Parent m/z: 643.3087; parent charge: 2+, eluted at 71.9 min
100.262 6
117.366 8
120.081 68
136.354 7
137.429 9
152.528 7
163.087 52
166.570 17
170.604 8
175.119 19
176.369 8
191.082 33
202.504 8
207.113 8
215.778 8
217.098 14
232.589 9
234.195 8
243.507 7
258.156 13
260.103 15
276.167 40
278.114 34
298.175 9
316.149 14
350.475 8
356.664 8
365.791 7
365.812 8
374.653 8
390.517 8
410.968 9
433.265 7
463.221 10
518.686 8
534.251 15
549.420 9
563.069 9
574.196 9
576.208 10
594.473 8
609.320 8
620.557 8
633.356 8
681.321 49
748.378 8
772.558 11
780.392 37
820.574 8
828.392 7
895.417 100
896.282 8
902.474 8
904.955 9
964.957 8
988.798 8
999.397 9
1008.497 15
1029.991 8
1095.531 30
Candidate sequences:
* (carb)-FSIDVFEETR [99%]
Mods: carbamylation on the N-terminus | Formula: C57H84N14O20 | Intensity explained: 58% | Cleavages seen: 8 of 9 | Taxon: Homo sapiens | Observed mass: 1284.603 Da | Residues the ladder does not order: none
Ion assignments: 120.081 imm F, 163.087 a1, 175.119 y1, 191.082 b1, 258.156 y2-H2O, 260.103 b2-H2O, 276.167 y2, 278.114 b2, 316.149 int(SID), 534.251 y4, 681.321 y5, 780.392 y6, 895.417 y7, 1008.497 y8, 1095.531 y9

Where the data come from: Sample from Homo sapiens. Recorded for this sample: clinical group: histologically normal; time: adult; material: kidney; extract: basic reversed-phase peptide fractionation; method: basic reversed-phase fractionation, LTQ Orbitrap Velos; fraction: 11. Digestion: trypsin. Note that fragmentation was by HCD.